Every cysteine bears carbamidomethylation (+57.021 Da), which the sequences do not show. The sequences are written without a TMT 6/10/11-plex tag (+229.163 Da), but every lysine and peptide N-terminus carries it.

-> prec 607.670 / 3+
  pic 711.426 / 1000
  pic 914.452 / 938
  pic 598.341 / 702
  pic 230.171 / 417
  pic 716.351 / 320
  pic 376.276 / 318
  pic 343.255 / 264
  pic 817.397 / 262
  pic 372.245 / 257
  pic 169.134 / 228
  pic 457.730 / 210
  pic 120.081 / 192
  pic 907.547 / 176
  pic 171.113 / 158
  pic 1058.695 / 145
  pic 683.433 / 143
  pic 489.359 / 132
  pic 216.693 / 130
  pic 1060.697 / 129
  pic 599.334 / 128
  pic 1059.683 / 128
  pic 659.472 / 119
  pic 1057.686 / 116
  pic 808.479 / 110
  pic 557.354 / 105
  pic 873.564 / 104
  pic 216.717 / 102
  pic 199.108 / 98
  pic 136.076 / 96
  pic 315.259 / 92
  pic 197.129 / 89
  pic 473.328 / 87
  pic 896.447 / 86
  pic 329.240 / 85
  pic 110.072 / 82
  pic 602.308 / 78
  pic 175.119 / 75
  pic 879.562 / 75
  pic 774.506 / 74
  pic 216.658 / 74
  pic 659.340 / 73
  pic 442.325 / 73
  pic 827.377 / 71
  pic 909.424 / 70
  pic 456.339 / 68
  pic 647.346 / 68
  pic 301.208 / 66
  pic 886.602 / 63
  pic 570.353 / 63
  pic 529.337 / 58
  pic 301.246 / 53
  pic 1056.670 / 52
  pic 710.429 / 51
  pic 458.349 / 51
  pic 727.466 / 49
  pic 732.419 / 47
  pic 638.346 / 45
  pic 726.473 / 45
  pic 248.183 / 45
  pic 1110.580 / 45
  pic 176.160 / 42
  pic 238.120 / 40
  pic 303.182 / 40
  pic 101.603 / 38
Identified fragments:
internal PV-CO	169.13
internal PT-CO	171.11
y1+	175.12
internal PV	197.13
internal PT	199.11
cleaved tag	230.17
b1+	301.21
y3+	303.18
b2+	372.25
y10++	457.73
b4+	598.34
y6+	602.31
a5+	683.43
b5+	711.43
y8+	716.35
b6+	808.48
y9+	817.40
y10-H2O+	896.45
b7+	907.55
y10+	914.45
y12+	1110.58
Putative IDs:
- AAPELPVPTGGPMAGAR (firm)
Modifications: only the fixed ones
Molecular formula: C77[13C]4H134N21[15N]O23S
Intensity explained: 58%
Bond coverage: 11 of 16
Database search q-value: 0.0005
From protein: V-type proton ATPase subunit B, brain isoform (Atp6v1b2, P62815)
Observed mass: 1819.988 Da
Order not fixed by the main ion series: P3-E4, P12-A14, G15-A16

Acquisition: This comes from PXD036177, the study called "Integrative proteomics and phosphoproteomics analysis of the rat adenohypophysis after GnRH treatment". The biological source of the sample is Rattus norvegicus. Experimental condition: material: adenohypophysis; multiplexed conditions: negative control and GnRH (gonadorelin) treated. Proteolysis was carried out with trypsin. MS/MS on Q Exactive HF, fragmentation by HCD.